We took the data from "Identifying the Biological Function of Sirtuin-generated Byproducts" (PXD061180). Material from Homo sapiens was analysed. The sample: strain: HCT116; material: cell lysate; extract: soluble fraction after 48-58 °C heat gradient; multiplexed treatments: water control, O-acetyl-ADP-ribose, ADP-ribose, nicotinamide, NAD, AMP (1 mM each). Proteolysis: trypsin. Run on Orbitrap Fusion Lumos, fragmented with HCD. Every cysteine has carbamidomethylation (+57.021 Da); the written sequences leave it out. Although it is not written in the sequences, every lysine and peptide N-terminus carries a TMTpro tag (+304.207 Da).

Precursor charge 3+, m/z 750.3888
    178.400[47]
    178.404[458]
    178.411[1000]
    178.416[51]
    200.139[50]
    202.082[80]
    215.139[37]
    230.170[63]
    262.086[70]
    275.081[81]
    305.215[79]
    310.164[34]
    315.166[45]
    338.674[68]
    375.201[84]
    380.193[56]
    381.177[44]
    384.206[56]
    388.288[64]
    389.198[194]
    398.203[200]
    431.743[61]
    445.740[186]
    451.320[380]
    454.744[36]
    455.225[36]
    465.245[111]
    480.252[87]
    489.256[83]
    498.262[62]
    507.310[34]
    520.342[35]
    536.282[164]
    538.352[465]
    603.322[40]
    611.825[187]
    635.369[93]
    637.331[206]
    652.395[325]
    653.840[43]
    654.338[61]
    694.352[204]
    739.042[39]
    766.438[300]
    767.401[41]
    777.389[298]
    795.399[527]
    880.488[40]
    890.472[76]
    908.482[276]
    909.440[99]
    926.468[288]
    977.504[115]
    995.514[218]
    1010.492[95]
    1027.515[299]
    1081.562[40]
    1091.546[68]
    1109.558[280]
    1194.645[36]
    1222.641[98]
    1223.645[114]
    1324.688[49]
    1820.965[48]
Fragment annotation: y1 451.320, y2 538.352, y3 652.395, y4 766.438, y5 926.468, y6 1027.515, b1 465.245, b2 536.282, b3 637.331, b4 694.352, b5 795.399, b6 908.482, b7 995.514, b8 1109.558, b9 1222.641, y2-18 520.342, y3-17 635.369, y5-17 909.440, y5-17^2 455.225, y6-17 1010.492, b5-18 777.389, b6-18 890.472, b7-18 977.504, b8-18 1091.546, a5 767.401, a6 880.488, a8 1081.562, a9 1194.645, int. SN 202.082, int. TL 215.139, int. TC 262.086, int. CN 275.081, int. LSN 315.166, intact tag 305.215, b9 M+1 1223.645
First choice: CATGTLSNLTCNNSK (confidence 0.99)
Formula: C79[13C]14H159N23[15N]4O32S2; Calculated monoisotopic mass: 2248.1437 Da; Cleavages seen: 14 of 14; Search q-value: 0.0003; Source protein: Junction plakoglobin (JUP, P14923); Organism: Homo sapiens; Observed mass: 2248.145 Da